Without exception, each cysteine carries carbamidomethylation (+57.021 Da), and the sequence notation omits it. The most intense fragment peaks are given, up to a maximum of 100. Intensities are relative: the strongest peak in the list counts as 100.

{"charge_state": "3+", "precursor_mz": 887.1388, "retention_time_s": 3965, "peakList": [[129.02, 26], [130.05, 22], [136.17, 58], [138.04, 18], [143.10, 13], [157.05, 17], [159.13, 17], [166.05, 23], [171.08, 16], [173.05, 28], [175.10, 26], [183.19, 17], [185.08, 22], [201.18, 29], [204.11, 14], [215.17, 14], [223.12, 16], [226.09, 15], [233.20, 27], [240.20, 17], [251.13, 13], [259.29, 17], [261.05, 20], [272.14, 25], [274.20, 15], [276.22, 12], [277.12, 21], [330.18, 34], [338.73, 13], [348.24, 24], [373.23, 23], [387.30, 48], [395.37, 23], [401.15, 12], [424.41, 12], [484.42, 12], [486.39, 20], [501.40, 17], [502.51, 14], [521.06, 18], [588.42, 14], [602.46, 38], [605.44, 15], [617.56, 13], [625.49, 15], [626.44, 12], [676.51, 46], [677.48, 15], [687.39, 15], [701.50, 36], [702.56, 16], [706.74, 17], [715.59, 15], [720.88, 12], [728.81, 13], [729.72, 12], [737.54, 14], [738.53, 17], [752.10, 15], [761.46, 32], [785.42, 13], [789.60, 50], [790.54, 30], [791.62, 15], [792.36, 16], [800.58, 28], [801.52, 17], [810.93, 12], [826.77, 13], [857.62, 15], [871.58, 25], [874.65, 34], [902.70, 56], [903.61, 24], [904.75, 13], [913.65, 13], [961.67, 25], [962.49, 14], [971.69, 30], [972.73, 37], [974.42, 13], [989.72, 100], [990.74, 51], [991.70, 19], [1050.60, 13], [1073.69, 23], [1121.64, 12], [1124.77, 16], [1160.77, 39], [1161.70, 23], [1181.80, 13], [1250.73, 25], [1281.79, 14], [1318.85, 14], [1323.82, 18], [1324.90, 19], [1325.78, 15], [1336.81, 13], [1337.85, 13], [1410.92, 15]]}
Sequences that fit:
* RYTIAALLSPYSYSTTAVVTNPK(+14.02)E - probable, 85%
PTMs: methylation on K23; Calculated mass: 2658.3905 Da; Intensity explained: 45%; Protein: Transthyretin (TTR, P02766); Species: Homo sapiens; Precursor neutral mass: 2658.395 Da
Explained peaks: 387.30 y3 | 501.40 y4 | 602.46 y5 | 701.50 y6 | 800.58 y7 | 871.58 y8 | 972.73 y9 | 1073.69 y10 | 1160.77 y11 | 1323.82 y12 | 1410.92 y13 | 605.44 b5 | 676.51 b6 | 789.60 b7 | 395.37 b7²⁺ | 902.70 b8 | 989.72 b9 | 625.49 b11²⁺ | 1336.81 b12 | 588.42 b5-NH3 | 1318.85 b12-H2O | 874.65 a8 | 961.67 a9 | 136.17 immonium Y | 677.48 b6 M+1 | 702.56 y6 M+1 | 790.54 b7 M+1 | 801.52 y7 M+1 | 903.61 b8 M+1 | 990.74 b9 M+1 | 1161.70 y11 M+1 | 1337.85 b12 M+1

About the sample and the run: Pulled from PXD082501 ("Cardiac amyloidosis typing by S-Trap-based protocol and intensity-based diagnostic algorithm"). Species: Homo sapiens. Recorded for this sample: material: endomyocardial biopsy, amyloid-rich microdissected area; clinical group: cardiac amyloidosis; extract: S-Trap tryptic digest. The protein sample was treated with trypsin for digestion. MS/MS on Orbitrap Fusion, fragmentation by HCD. Fragments were measured at unit resolution, so match them within 0.5 m/z.